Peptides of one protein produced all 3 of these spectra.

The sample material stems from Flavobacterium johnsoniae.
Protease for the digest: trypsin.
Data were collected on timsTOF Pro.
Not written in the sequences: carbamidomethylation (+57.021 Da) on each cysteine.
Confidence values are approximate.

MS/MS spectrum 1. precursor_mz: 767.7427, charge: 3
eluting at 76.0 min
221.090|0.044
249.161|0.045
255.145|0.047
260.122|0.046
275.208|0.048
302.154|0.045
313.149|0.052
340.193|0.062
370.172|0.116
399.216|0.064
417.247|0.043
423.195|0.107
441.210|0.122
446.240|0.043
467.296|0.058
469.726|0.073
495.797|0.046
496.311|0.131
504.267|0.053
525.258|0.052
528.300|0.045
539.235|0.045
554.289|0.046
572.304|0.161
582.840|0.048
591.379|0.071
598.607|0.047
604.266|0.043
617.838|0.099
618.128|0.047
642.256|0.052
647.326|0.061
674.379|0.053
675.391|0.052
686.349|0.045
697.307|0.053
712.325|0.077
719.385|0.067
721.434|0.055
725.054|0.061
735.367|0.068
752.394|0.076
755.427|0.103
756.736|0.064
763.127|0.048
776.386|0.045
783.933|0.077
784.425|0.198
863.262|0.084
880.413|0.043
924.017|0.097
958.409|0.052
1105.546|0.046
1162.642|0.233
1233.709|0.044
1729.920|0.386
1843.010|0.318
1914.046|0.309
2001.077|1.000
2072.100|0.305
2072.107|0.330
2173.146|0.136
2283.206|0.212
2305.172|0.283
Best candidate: GATASALYGYLAGN(deam)GVLMITTKK
Probability correct: 95%
Matched peaks:
221.090|0.044 "unassigned"
249.161|0.045 "unassigned"
255.145|0.047 "unassigned"
260.122|0.046 "unassigned"
275.208|0.048 "y2"
302.154|0.045 "unassigned"
313.149|0.052 "unassigned"
340.193|0.062 "unassigned"
370.172|0.116 "b5-H2O"
399.216|0.064 "unassigned"
417.247|0.043 "unassigned"
423.195|0.107 "unassigned"
441.210|0.122 "b6-H2O"
446.240|0.043 "unassigned"
467.296|0.058 "y8 2+"
469.726|0.073 "unassigned"
495.797|0.046 "unassigned"
496.311|0.131 "unassigned"
504.267|0.053 "unassigned"
525.258|0.052 "unassigned"
528.300|0.045 "unassigned"
539.235|0.045 "unassigned"
554.289|0.046 "b7-H2O"
572.304|0.161 "b7"
582.840|0.048 "unassigned"
591.379|0.071 "unassigned"
598.607|0.047 "unassigned"
604.266|0.043 "unassigned"
617.838|0.099 "unassigned"
618.128|0.047 "unassigned"
642.256|0.052 "unassigned"
647.326|0.061 "unassigned"
674.379|0.053 "unassigned"
675.391|0.052 "unassigned"
686.349|0.045 "unassigned"
697.307|0.053 "unassigned"
712.325|0.077 "unassigned"
719.385|0.067 "unassigned"
721.434|0.055 "y6"
725.054|0.061 "y21 3+"
735.367|0.068 "b8"
752.394|0.076 "unassigned"
755.427|0.103 "y14 2+"
756.736|0.064 "unassigned"
763.127|0.048 "unassigned"
776.386|0.045 "unassigned"
783.933|0.077 "y15 2+"
784.425|0.198 "unassigned"
863.262|0.084 "unassigned"
880.413|0.043 "unassigned"
924.017|0.097 "unassigned"
958.409|0.052 "unassigned"
1105.546|0.046 "unassigned"
1162.642|0.233 "y11"
1233.709|0.044 "unassigned"
1729.920|0.386 "y16"
1843.010|0.318 "y17"
1914.046|0.309 "y18"
2001.077|1.000 "y19"
2072.100|0.305 "unassigned"
2072.107|0.330 "y20"
2173.146|0.136 "y21"
2283.206|0.212 "unassigned"
2305.172|0.283 "unassigned"

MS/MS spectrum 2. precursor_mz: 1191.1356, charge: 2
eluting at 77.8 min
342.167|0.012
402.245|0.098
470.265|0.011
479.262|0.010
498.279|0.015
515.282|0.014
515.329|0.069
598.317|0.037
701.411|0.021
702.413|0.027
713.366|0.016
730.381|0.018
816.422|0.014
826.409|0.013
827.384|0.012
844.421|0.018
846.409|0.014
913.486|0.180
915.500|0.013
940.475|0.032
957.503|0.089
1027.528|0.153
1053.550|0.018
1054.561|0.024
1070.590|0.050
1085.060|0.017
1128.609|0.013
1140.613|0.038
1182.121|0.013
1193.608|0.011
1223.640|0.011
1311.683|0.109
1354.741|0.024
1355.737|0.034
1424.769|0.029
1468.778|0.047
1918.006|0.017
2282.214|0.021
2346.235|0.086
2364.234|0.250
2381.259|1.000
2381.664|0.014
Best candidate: VINTSTNNIIGNINPDWIGGIR
Probability correct: 99%
Matched peaks:
342.167|0.012 "unassigned"
402.245|0.098 "y4"
470.265|0.011 "unassigned"
479.262|0.010 "unassigned"
498.279|0.015 "unassigned"
515.282|0.014 "b5"
515.329|0.069 "y5"
598.317|0.037 "b6-H2O"
701.411|0.021 "y6"
702.413|0.027 "unassigned"
713.366|0.016 "unassigned"
730.381|0.018 "b7"
816.422|0.014 "y7"
826.409|0.013 "b8-H2O"
827.384|0.012 "b8-NH3"
844.421|0.018 "b8"
846.409|0.014 "unassigned"
913.486|0.180 "y8"
915.500|0.013 "unassigned"
940.475|0.032 "b9-NH3"
957.503|0.089 "b9"
1027.528|0.153 "y9"
1053.550|0.018 "b10-NH3"
1054.561|0.024 "unassigned"
1070.590|0.050 "b10"
1085.060|0.017 "y20 2+"
1128.609|0.013 "unassigned"
1140.613|0.038 "y10"
1182.121|0.013 "precursor-H2O 2+"
1193.608|0.011 "unassigned"
1223.640|0.011 "b12-H2O"
1311.683|0.109 "y12"
1354.741|0.024 "b13"
1355.737|0.034 "b13 isotope"
1424.769|0.029 "y13"
1468.778|0.047 "b14"
1918.006|0.017 "unassigned"
2282.214|0.021 "y21"
2346.235|0.086 "unassigned"
2364.234|0.250 "unassigned"
2381.259|1.000 "precursor"
2381.664|0.014 "unassigned"

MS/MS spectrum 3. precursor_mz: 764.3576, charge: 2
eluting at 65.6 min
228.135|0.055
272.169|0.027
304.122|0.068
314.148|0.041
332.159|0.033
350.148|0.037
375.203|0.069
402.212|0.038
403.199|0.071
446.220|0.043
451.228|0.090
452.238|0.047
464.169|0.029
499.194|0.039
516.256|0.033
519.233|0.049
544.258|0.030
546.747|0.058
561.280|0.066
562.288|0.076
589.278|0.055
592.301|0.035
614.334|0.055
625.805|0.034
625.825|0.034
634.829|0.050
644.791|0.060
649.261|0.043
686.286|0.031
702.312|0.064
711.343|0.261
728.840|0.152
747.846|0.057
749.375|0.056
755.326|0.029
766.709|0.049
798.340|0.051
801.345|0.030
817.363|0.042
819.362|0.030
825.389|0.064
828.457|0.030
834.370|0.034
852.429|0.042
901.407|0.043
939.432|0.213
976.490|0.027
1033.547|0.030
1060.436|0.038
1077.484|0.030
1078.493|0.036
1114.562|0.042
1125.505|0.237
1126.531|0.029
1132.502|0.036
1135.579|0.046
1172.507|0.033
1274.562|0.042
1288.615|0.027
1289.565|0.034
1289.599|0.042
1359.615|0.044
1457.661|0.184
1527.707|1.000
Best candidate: APAYWNNPYFER
Probability correct: 99%
Matched peaks:
228.135|0.055 "unassigned"
272.169|0.027 "unassigned"
304.122|0.068 "unassigned"
314.148|0.041 "unassigned"
332.159|0.033 "internal PAY"
350.148|0.037 "unassigned"
375.203|0.069 "a4"
402.212|0.038 "unassigned"
403.199|0.071 "b4"
446.220|0.043 "unassigned"
451.228|0.090 "y3"
452.238|0.047 "unassigned"
464.169|0.029 "unassigned"
499.194|0.039 "unassigned"
516.256|0.033 "unassigned"
519.233|0.049 "unassigned"
544.258|0.030 "unassigned"
546.747|0.058 "unassigned"
561.280|0.066 "a5"
562.288|0.076 "unassigned"
589.278|0.055 "b5"
592.301|0.035 "unassigned"
614.334|0.055 "unassigned"
625.805|0.034 "unassigned"
625.825|0.034 "unassigned"
634.829|0.050 "unassigned"
644.791|0.060 "y9 2+"
649.261|0.043 "unassigned"
686.286|0.031 "b6-NH3"
702.312|0.064 "unassigned"
711.343|0.261 "y5"
728.840|0.152 "y11 2+"
747.846|0.057 "unassigned"
749.375|0.056 "unassigned"
755.326|0.029 "unassigned"
766.709|0.049 "unassigned"
798.340|0.051 "unassigned"
801.345|0.030 "unassigned"
817.363|0.042 "b7"
819.362|0.030 "unassigned"
825.389|0.064 "y6"
828.457|0.030 "unassigned"
834.370|0.034 "unassigned"
852.429|0.042 "unassigned"
901.407|0.043 "unassigned"
939.432|0.213 "y7"
976.490|0.027 "unassigned"
1033.547|0.030 "unassigned"
1060.436|0.038 "b9-NH3"
1077.484|0.030 "b9"
1078.493|0.036 "b9 isotope"
1114.562|0.042 "unassigned"
1125.505|0.237 "y8"
1126.531|0.029 "unassigned"
1132.502|0.036 "unassigned"
1135.579|0.046 "unassigned"
1172.507|0.033 "unassigned"
1274.562|0.042 "unassigned"
1288.615|0.027 "unassigned"
1289.565|0.034 "unassigned"
1289.599|0.042 "unassigned"
1359.615|0.044 "y10"
1457.661|0.184 "unassigned"
1527.707|1.000 "precursor"

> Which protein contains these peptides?
SusC-like TonB-dependent receptor (Fjoh_0403, A5FMY7).

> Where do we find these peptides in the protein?
GATASALYGYLAGNGVLMITTKK (230-252), APAYWNNPYFER (478-489), VINTSTNNIIGNINPDWIGGIR (883-904).

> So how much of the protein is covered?
The sequence coverage is 57 of 1083 residues, equal to 5%.